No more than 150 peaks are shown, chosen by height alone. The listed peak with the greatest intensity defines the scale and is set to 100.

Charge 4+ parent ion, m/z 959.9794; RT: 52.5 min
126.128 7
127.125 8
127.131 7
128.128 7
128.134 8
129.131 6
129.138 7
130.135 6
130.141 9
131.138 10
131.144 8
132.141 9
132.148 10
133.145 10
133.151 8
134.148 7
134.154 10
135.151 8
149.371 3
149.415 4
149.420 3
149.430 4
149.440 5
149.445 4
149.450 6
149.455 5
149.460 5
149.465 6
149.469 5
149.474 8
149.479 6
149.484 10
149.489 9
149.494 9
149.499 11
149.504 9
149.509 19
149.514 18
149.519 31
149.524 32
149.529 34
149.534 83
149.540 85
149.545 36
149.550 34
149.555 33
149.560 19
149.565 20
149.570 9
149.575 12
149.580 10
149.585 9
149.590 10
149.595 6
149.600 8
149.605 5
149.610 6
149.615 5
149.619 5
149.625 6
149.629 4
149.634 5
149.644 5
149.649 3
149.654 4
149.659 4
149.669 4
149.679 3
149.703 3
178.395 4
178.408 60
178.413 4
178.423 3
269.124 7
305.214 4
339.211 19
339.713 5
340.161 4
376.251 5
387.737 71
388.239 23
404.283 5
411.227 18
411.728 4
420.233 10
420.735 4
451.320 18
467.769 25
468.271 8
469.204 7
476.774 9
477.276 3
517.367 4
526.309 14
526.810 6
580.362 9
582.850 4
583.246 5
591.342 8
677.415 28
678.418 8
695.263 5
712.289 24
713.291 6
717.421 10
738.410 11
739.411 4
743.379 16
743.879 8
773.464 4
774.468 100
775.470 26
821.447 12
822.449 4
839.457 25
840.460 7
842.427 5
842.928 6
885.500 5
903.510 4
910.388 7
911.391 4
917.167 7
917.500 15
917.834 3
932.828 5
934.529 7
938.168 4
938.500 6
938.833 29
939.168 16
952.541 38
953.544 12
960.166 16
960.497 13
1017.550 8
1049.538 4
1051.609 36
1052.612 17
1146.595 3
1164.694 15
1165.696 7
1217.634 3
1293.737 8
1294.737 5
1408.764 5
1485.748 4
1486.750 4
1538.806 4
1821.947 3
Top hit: [TMTpro]-ASQFTIVLEDEGSQGTDAPTPGNAENEPPEK[TMTpro]
Confidence: 99%
Chemical formula: C152[13C]14H260N38[15N]4O61
Calculated monoisotopic mass: 3835.8885 Da
Matched intensity: 42%
From protein: TCF3 fusion partner (TFPT, P0C1Z6)
Taxon: Homo sapiens
Measured neutral mass: 3835.888 Da
Interpreted peaks: 451.320 (y_1); 580.362 (y_2); 677.415 (y_3); 339.211 (y_3 2+); 774.468 (y_4); 387.737 (y_4 2+); 903.510 (y_5); 1017.550 (y_6); 1146.595 (y_7); 1217.634 (y_8); 1485.748 (y_11); 743.379 (y_11 2+); 842.427 (y_13 2+); 376.251 (b_1); 591.342 (b_3); 738.410 (b_4); 839.457 (b_5); 952.541 (b_6); 1051.609 (b_7); 1164.694 (b_8); 1293.737 (b_9); 1408.764 (b_10); 885.500 (y_5-H2O); 821.447 (b_5-H2O); 934.529 (b_6-H2O); 269.124 (int. PGN); 340.161 (int. PGNA); 469.204 (int. PGNAE); 583.246 (int. PGNAEN); 305.214 (tag ion); 126.128 (reporter); 127.125 (reporter); 127.131 (reporter); 128.128 (reporter); 128.134 (reporter); 129.131 (reporter); 129.138 (reporter); 130.135 (reporter); 130.141 (reporter); 131.138 (reporter); 131.144 (reporter); 132.141 (reporter); 132.148 (reporter); 133.145 (reporter); 133.151 (reporter); 134.148 (reporter); 134.154 (reporter); 135.151 (reporter); 339.713 (y_3 2+ iso1); 388.239 (y_4 2+ iso1); 678.418 (y_3 iso1); 739.411 (b_4 iso1); 743.879 (y_11 2+ iso1); 775.470 (y_4 iso1); 822.449 (b_5-H2O iso1); 840.460 (b_5 iso1); 842.928 (y_13 2+ iso1); 953.544 (b_6 iso1); 1052.612 (b_7 iso1); 1165.696 (b_8 iso1); 1294.737 (b_9 iso1); 1486.750 (y_11 iso1)

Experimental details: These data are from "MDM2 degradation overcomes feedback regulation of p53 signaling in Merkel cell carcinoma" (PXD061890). The sample analysed here came from Homo sapiens. Protein cleavage by trypsin. Measured on Orbitrap Fusion Lumos (HCD).